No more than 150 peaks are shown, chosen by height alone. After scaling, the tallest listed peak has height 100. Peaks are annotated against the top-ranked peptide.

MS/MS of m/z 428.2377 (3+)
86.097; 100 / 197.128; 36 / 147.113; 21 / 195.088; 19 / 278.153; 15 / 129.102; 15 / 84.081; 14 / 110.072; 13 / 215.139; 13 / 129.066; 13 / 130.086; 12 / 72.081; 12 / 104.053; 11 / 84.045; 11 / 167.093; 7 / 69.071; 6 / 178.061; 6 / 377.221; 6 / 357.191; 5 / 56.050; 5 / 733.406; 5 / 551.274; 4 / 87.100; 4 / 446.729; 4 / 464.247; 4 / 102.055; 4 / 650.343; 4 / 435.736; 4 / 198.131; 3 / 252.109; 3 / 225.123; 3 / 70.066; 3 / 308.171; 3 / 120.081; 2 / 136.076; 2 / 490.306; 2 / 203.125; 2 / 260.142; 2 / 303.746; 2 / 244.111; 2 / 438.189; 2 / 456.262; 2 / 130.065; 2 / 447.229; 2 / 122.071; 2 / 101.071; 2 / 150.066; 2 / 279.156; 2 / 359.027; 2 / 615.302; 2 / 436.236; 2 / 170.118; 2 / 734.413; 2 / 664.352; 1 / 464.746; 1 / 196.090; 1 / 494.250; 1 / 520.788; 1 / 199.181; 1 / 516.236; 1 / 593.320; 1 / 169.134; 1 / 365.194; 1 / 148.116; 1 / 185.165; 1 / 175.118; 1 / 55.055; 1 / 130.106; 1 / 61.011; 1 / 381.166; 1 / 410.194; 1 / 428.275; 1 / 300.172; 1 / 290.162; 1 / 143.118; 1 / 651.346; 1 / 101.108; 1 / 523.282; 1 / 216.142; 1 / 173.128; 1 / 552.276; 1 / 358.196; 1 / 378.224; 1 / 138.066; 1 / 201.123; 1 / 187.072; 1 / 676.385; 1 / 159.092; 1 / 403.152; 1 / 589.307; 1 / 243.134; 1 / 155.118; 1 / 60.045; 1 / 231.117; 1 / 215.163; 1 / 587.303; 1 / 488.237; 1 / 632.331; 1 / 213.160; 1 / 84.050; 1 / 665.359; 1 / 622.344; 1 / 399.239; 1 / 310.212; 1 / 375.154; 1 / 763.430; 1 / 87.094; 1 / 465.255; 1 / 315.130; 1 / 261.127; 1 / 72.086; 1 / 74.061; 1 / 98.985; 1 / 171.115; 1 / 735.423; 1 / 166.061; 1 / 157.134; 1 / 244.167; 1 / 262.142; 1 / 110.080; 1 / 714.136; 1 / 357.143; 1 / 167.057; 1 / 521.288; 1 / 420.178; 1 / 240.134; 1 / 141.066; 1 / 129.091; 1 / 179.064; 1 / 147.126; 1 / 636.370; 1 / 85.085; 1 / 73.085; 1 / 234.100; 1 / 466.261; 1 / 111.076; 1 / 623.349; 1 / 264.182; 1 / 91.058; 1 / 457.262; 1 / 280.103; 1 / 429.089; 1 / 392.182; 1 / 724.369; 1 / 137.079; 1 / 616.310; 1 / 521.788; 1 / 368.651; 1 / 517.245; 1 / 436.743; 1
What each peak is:
86.097 → imm(L/I)
147.113 → y(1)+
195.088 → int GH
278.153 → y(2)+
129.102 → y(1)-H2O+
84.081 → imm(K-NH3)
110.072 → imm(H)
215.139 → a(2)+
130.086 → y(1)-NH3+
72.081 → imm(V)
104.053 → imm(M)
84.045 → imm(E-H2O)
167.093 → int GH-CO
377.221 → y(3)+
357.191 → int GWL
733.406 → y(6)+
87.100 → imm(L/I) isotope
464.247 → y(8)++
102.055 → a(1)+
435.736 → y(7)++
252.109 → int GHG
225.123 → b(2)-H2O+
308.171 → int IGH
490.306 → y(4)+
260.142 → y(2)-H2O+
438.189 → int GHGW
456.262 → int GWLV
279.156 → y(2)+ isotope
436.236 → y(7)++ isotope
734.413 → y(6)+ isotope
464.746 → y(8)++ isotope
196.090 → int GH isotope
494.250 → int HGWL
520.788 → y(9)++
365.194 → int IGHG
148.116 → y(1)+ isotope
185.165 → int LV-CO
130.106 → y(1)-H2O+ isotope
381.166 → int HGW
300.172 → int WL
101.108 → imm(K)
216.142 → a(2)+ isotope
358.196 → int GWL isotope
378.224 → y(3)+ isotope
676.385 → y(5)+
159.092 → imm(W)
589.307 → b(6)-H2O+
243.134 → b(2)+
231.117 → int VM
213.160 → int LV
399.239 → int WLV
261.127 → y(2)-NH3+
74.061 → y(1)++
521.288 → y(9)++ isotope
85.085 → imm(K-NH3) isotope
73.085 → imm(V) isotope
111.076 → imm(H) isotope
457.262 → int GWLV isotope
521.788 → y(9)++ 2nd isotope
Leading candidate: EIIGHGWLVMK
How sure: 0.99
Modified residues: none; Chemical formula: C60H95N15O14S; Precursor error: +0.7 ppm; Residues the ladder does not order: E1-I2

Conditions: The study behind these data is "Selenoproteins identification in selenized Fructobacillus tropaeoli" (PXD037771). This sample is of Fructobacillus tropaeoli origin. The study examines how the lactic acid bacterium Fructobacillus tropaeoli CRL 2034 makes selenoproteins. Cells were grown with 0 or 5 ppm selenium, and their cell-free extracts were separated by size-exclusion chromatography with selenium detection by ICP-MS. The main selenium peak was then digested and analysed by shotgun proteomics. Conditions of this sample: strain: CRL 2034; material: cell-free extract; medium: MRSf; time: 24 h growth; extract: size-exclusion chromatography selenium peak fraction, trypsin digest. The proteins had been digested by trypsin. Spectra from Q Exactive HF, fragmentation method HCD.